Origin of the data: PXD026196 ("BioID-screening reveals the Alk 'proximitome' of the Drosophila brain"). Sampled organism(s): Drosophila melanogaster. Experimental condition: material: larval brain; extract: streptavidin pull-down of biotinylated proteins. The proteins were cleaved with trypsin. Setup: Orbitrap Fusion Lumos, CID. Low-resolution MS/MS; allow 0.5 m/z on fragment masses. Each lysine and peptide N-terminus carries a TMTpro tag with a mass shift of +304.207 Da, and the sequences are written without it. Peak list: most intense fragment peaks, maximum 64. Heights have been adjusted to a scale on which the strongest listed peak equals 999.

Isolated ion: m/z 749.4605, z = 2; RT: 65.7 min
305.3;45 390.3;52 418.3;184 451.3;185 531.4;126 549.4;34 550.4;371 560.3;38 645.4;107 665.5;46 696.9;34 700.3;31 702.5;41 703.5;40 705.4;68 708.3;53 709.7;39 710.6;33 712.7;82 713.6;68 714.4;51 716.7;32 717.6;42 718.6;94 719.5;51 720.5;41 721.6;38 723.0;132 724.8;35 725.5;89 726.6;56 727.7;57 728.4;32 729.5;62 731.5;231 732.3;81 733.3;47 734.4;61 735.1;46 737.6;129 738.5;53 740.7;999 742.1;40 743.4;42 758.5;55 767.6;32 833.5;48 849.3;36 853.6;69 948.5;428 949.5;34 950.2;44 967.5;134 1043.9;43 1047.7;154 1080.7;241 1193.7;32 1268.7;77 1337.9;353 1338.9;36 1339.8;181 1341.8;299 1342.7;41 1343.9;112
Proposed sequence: LLNTSDVK, probability 98%
Mods: only the fixed ones
Chemical formula: C54[13C]14H118N12[15N]4O20
Calculated mass: 1496.9059 Da
Share of listed intensity explained: 50%
Cleavages seen: 6 of 7
Neutral mass: 1496.906 Da
Ion assignments: y(1) at 451.3 | y(2) at 550.4 | y(3) at 665.5 | y(5) at 853.6 | y(6) at 967.5 | y(7) at 1080.7 | b(1) at 418.3 | b(2) at 531.4 | b(3) at 645.4 | b(5) at 833.5 | b(6) at 948.5 | b(7) at 1047.7 | b(4)-NH3 at 729.5 | a(1) at 390.3 | a(4) at 718.6 | parent-H2O++ at 740.7